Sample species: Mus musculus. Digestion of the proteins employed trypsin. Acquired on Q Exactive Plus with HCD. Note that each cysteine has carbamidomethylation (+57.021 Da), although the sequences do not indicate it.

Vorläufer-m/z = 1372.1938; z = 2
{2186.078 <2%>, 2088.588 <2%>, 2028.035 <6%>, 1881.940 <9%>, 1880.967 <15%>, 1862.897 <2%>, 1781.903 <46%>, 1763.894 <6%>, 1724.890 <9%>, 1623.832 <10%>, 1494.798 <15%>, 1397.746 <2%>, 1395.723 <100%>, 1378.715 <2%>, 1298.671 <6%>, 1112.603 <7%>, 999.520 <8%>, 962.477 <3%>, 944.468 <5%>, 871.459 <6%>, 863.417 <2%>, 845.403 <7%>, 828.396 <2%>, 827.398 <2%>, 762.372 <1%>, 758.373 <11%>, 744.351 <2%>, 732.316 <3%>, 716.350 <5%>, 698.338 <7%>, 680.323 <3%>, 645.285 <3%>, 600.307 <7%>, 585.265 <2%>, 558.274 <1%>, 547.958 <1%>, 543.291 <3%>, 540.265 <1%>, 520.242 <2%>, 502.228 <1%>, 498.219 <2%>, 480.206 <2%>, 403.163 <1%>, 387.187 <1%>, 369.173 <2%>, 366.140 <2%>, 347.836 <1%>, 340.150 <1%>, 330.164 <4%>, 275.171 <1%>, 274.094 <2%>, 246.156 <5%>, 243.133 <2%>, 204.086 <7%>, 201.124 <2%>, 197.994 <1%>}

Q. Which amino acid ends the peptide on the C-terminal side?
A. Residue: arginine (R).

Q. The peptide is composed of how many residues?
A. The peptide is 28 residues long.

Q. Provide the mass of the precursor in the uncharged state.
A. The neutral mass is 2742.373 Da, from (m/z − 1.00728) × 2.

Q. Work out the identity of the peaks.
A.
- y2 +AR, 246.156
- y5 +PAE, 543.291
- y6 +G, 600.307
- y8 +GT, 758.373
- y9 +L, 871.459
- y11 +GA, 999.520
- y12 +L, 1112.603
- y14 +GE, 1298.671
- y15 +P, 1395.723
- y16 +V, 1494.798
- y17 +E, 1623.832
- y18 +T, 1724.890
- y19 +G, 1781.903
- y20 +V, 1880.967
- y21 +F, 2028.035
- y23 +GT, 2186.078
- b2 +SI, 201.124
- b3 +E, 330.164
- b5 +LD, 558.274
- b7 +GT, 716.350
- b8 +F, 863.417
- b9 +V, 962.477
- y15-NH3, 1378.715
- y19-H2O, 1763.894
- b5-H2O, 540.265
- b7-H2O, 698.338
- b8-H2O, 845.403
- b9-H2O, 944.468
- int(IE), 243.133
- int(PAEA), 369.173
- int(LDGT), 387.187

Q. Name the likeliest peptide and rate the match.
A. SIELDGTFVGTEVPGELGALGTGPAEAR, probability 99%

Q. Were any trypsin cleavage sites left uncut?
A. Missed cleavages: none.

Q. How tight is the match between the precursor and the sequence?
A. The expected m/z is 1372.1929, making the error +0.7 ppm.

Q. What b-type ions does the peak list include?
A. b2, b3, b5, b7, b8 and b9.

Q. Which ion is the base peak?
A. The ion at m/z 1395.723 is y15, corresponding to the last 15 residues (PGELGALGTGPAEAR), charge 1+.